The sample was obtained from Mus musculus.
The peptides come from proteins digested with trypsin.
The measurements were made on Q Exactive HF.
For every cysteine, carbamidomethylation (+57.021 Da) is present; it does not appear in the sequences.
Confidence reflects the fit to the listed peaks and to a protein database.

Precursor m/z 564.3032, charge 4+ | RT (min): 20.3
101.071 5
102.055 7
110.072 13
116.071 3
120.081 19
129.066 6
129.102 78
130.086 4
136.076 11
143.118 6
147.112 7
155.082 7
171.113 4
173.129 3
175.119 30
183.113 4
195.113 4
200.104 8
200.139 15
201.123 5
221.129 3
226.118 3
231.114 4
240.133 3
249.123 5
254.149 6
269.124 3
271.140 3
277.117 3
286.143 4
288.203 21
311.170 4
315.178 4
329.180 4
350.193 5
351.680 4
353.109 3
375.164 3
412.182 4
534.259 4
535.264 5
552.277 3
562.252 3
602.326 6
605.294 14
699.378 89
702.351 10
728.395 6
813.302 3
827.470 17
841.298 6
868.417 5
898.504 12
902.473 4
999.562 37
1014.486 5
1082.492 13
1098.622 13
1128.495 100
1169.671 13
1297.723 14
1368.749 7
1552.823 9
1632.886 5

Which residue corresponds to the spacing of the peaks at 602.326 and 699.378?
The spacing of 97.052 matches proline (P), whose residue mass is 97.053.

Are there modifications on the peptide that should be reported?
No, none to report.

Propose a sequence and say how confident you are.
AKEFEPPSAGAAVTAKPGQEIR (almost certain)

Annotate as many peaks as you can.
{"y6": 699.378, "y9": 999.562, "y1": 175.119, "y2": 288.203, "imm. F": 120.081, "y7": 827.470, "b2": 200.139, "y13": 1297.723, "b5": 605.294, "y11": 1169.671, "y10": 1098.622, "y8": 898.504, "b6": 702.351, "y16": 1552.823, "internal-AGA": 200.104, "imm. E": 102.055, "y14": 1368.749, "internal-PG": 155.082, "internal-AV-CO": 143.118, "y15++": 728.395, "internal-AG": 129.066, "y5": 602.326, "y17-NH3": 1632.886, "b8-H2O": 868.417, "b10": 1014.486, "internal-VT": 201.123, "imm. Q": 101.071, "internal-EF-CO": 249.123, "y6++": 350.193, "b6++": 351.680, "internal-AV": 171.113, "internal-PGQE": 412.182, "b2-NH3": 183.113, "b3": 329.180, "b11-H2O++": 534.259, "internal-PP": 195.113, "b3-H2O": 311.170, "internal-VT-CO": 173.129, "internal-AGAA": 271.140, "internal-EF": 277.117}

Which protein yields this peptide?
Endoplasmic reticulum junction formation protein lunapark (Lnpk, Q7TQ95), residues 146 to 167.

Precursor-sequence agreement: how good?
The deviation from the calculated m/z of 564.3011 is +3.7 ppm.

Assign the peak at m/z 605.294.
Assignment for m/z 605.294: b5, i.e. the first 5 residues (AKEFE), charge 1+.